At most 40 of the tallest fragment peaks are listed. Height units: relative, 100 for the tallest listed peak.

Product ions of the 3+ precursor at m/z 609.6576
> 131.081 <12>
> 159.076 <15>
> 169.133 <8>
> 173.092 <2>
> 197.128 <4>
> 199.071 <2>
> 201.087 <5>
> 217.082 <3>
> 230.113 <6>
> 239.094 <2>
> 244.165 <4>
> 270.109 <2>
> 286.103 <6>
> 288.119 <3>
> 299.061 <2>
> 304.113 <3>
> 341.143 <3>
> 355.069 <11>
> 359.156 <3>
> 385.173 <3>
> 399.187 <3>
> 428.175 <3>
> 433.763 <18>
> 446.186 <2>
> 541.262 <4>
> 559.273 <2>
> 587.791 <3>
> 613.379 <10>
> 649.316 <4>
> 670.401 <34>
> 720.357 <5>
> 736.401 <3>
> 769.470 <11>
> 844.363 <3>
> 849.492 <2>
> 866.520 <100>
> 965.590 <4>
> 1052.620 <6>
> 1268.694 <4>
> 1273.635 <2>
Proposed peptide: SAAESISESVPVGPK(+114.04)VR
How sure: 0.99
Modifications: a diglycine remnant of ubiquitin on K15 | Formula: C77H131N23O28 | Mass error: -1.3 ppm | Explained intensity: 87% | Order not shown by the fragments: S1-A2, S7-E8, P14-R17
Ion assignments: 131.081 is a2, 159.076 is b2, 169.133 is internal VP-CO, 173.092 is internal AE-CO, 197.128 is internal VP, 199.071 is internal ES-H2O, 201.087 is internal AE, 217.082 is internal ES, 230.113 is b3, 270.109 is internal AES-H2O, 286.103 is internal SES-H2O, 288.119 is internal AES, 304.113 is internal SES, 341.143 is b4-H2O, 359.156 is b4, 428.175 is b5-H2O, 433.763 is y7^2, 446.186 is b5, 541.262 is b6-H2O, 559.273 is b6, 613.379 is y4, 670.401 is y5, 769.470 is y6, 844.363 is b9-H2O, 849.492 is y7-NH3, 866.520 is y7, 965.590 is y8, 1052.620 is y9, 1268.694 is y11

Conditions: Sample source (organism): Mus musculus. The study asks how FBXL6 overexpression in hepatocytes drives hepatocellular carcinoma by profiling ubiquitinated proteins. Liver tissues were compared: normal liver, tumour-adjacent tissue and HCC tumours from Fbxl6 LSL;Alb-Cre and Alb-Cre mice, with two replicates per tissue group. Conditions of this sample: material: liver tissue; health: tumour-adjacent tissue. Digestion enzyme: trypsin. Fragment spectra were generated by HCD and measured on Orbitrap Fusion.